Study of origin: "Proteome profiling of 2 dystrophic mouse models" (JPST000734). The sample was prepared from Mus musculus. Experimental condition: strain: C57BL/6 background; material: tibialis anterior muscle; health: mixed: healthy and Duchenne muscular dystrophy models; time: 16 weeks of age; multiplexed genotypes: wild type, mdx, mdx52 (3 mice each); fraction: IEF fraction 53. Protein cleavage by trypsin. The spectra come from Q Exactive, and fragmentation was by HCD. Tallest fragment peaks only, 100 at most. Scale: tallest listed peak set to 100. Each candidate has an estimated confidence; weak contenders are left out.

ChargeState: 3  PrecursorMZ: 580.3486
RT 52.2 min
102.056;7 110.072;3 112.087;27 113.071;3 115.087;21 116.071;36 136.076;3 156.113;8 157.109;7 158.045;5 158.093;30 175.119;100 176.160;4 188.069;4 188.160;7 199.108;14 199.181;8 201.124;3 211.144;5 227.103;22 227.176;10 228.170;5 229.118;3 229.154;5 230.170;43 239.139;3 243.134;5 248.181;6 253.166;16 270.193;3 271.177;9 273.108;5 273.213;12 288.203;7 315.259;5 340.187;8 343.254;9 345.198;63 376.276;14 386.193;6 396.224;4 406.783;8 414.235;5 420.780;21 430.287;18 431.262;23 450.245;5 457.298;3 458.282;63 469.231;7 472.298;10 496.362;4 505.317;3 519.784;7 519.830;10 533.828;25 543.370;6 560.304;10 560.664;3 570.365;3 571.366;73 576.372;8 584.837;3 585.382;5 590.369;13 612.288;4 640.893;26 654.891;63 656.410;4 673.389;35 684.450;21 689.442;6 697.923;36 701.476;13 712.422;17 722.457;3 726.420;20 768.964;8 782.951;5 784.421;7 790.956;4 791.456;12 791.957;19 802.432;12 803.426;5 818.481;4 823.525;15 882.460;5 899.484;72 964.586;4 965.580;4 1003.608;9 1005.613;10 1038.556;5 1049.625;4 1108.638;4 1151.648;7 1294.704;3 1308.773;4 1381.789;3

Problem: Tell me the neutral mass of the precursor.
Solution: 1738.024 Da, found by subtracting 1.00728 from the m/z and multiplying the difference by 3.

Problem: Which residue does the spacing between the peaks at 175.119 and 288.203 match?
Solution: The match is leucine or isoleucine (L/I): gap 113.084, residue mass 113.084.

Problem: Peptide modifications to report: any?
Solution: Yes. Modification list: a TMT 6/10/11-plex tag on the N-terminus and methylation on E10.

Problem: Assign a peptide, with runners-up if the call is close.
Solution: [TMT6plex]-DILLRPELEE[Methyl]LR (90%)

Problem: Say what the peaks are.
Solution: y1 (175.119); b3 (571.366); y7 (899.484); b1 (345.198); b9(2+) (654.891); b2 (458.282); whole tag (230.170); y11(2+) (697.923); y5 (673.389); y1-NH3 (158.093); imm. R-NH3 (112.087); b7(2+) (533.828); y3 (431.262); int(PE) (227.103); b4 (684.450); b5(2+) (420.780); b10(2+) (726.420); a2 (430.287); b5-NH3 (823.525); int(PE-CO) (199.108); b8(2+) (590.369); y6 (802.432); y4 (560.304); int(IL) (227.176); y2-NH3 (271.177); int(PEL) (340.187); int(IL-CO) (199.181); int(PELE) (469.231); y8-NH3(2+) (519.784); y9-NH3 (1151.648); y6-H2O (784.421); imm. E (102.056); y1-H2O (157.109); y2 (288.203); a3 (543.370); int(LEE[Methyl]) (386.193); int(EL) (243.134); y7-NH3 (882.460); y7(2+) (450.245); y3-NH3 (414.235); int(EE[Methyl]) (273.108); y8-NH3 (1038.556); b9 (1308.773); b7-NH3 (1049.625); int(PELEE[Methyl]) (612.288); int(ILLR) (496.362); y9(2+) (584.837); y2-H2O (270.193)

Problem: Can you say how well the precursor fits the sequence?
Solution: The error is +2.8 ppm relative to the theoretical m/z of 580.3470.

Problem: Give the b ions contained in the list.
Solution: b1, b2, b3, b4, b5, b7, b8, b9 and b10.